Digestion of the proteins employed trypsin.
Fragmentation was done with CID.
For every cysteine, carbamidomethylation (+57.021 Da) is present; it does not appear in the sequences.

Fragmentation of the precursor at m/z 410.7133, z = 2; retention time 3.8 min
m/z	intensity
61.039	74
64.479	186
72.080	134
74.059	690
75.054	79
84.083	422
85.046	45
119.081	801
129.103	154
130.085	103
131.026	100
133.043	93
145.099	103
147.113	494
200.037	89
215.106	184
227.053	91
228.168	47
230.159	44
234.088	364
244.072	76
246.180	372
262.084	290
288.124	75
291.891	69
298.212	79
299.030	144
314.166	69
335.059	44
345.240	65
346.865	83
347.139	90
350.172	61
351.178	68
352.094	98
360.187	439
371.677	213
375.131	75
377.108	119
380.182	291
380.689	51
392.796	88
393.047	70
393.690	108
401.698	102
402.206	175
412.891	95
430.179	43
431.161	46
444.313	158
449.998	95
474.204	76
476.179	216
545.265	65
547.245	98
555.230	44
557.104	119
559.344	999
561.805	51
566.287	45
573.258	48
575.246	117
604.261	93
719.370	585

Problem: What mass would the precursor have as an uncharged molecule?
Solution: Take the m/z, subtract 1.00728, multiply what remains by 2, and you get 819.412 Da.

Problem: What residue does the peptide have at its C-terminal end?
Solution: Lysine, i.e. K.

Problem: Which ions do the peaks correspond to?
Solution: imm(V) 72.08, a1 74.06, y1-NH3 130.09, imm(C(cam)) 133.04, y1 147.11, y2-H2O 228.17, a2 234.09, b2-H2O 244.07, y2 246.18, b2 262.08, int. VVV 298.21, y6-H2O(2+) 351.18, y6(2+) 360.19, int. CDV 375.13, b3 377.11, prec-NH3(2+) 402.21, y4 444.31, b4 476.18, y5 559.34, b5 575.25, y6 719.37

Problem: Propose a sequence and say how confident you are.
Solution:
#1 TCDVVVK: near certain

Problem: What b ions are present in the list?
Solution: b2, b3, b4 and b5.

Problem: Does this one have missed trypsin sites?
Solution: There are none.

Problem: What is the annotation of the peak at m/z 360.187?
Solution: The peak at m/z 360.187 is assigned to y6(2+), which represents the last 6 residues (CDVVVK), charge 2+.